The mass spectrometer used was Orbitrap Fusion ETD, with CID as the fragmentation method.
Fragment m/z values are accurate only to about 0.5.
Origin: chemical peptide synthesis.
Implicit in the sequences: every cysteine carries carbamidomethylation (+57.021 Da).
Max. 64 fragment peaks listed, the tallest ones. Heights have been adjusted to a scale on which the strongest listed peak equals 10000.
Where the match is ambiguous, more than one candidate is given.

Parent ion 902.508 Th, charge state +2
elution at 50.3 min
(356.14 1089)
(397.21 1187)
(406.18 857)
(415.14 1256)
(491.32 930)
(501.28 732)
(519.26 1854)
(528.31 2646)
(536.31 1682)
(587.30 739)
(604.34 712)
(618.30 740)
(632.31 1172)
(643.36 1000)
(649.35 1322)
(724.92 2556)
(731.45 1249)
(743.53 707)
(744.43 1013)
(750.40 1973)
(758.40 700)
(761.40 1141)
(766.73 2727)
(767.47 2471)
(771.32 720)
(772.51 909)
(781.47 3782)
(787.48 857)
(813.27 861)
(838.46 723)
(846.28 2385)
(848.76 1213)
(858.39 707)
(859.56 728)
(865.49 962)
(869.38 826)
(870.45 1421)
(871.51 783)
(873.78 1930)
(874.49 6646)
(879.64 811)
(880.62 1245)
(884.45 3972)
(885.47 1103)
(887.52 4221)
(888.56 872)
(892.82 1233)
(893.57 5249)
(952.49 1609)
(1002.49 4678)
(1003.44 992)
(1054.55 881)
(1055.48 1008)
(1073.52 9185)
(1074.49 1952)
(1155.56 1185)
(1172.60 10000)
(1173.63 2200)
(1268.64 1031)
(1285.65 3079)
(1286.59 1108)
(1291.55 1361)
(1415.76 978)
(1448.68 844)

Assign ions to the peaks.
  536.31 y4
  649.35 y5
  750.40 y6
  887.52 y7
  1002.49 y8
  1073.52 y9
  1172.60 y10
  587.30 y10^2
  1285.65 y11
  643.36 y11^2
  1448.68 y12
  724.92 y12^2
  781.47 y13^2
  356.14 b3
  519.26 b4
  632.31 b5
  731.45 b6
  1054.55 b9
  1155.56 b10
  1268.64 b11
  1415.76 b12
  870.45 y7-17
  1055.48 y9-18
  501.28 b4-18
  491.32 a4
  604.34 a5
  893.57 parent-18^2
  871.51 y7-17 M+1
  888.56 y7 M+1
  1003.44 y8 M+1
  1074.49 y9 M+1
  1173.63 y10 M+1
  1286.59 y11 M+1

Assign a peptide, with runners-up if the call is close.
LELYIVADHTLFLTR - very high, 99%

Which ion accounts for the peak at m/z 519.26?
The signal at m/z 519.26 corresponds to b4, namely the first 4 residues (LELY), charge 1+.

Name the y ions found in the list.
y4, y5, y6, y7, y8, y9, y10, y11, y12 and y13.

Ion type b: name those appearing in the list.
b3, b4, b5, b6, b9, b10, b11 and b12.